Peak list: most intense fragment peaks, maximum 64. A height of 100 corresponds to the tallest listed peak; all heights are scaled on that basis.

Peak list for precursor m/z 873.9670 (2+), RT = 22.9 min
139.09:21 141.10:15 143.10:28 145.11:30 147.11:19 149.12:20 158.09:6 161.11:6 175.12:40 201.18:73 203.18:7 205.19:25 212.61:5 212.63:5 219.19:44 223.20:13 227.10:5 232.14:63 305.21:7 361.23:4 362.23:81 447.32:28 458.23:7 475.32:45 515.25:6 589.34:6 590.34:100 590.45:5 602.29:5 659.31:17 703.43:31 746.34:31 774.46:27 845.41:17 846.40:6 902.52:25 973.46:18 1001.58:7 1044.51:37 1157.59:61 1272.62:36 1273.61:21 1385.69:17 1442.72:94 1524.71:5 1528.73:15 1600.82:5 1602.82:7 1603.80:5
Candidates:
1) (+304.21)-GIDLAQVSGSGPEGR (near certain)
PTMs: an iTRAQ 8-plex tag on the N-terminus
Elemental formula: C66[13C]7H123N22[15N]O26
Explained intensity: 59%
Bonds covered: 13 of 14
Measured neutral mass: 1745.919 Da
Peak assignments: 590.34 (b3) | 362.23 (b1) | 232.14 (y2) | 1157.59 (y12) | 475.32 (b2) | 175.12 (y1) | 1044.51 (y11) | 1272.62 (y13) | 746.34 (y8) | 703.43 (b4) | 447.32 (a2) | 774.46 (b5) | 902.52 (b6) | 973.46 (y10) | 845.41 (y9) | 659.31 (y7) | 1385.69 (y14) | 1001.58 (b7) | 458.23 (y4) | 515.25 (y5) | 158.09 (y1-17) | 227.10 (int. PE) | 602.29 (y6)

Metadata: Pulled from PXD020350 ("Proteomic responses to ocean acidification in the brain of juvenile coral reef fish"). The sample originates from Acanthochromis polyacanthus. Recorded for this sample: material: whole brain; time: juvenile, 5 weeks old; extract: protein, tryptic peptides, SCX fractionated; mixed channels: control and elevated CO2 (short-term, long-term, inter-generational) for sensitive and tolerant parental phenotypes. Digested with trypsin. MS instrument: Q Exactive HF.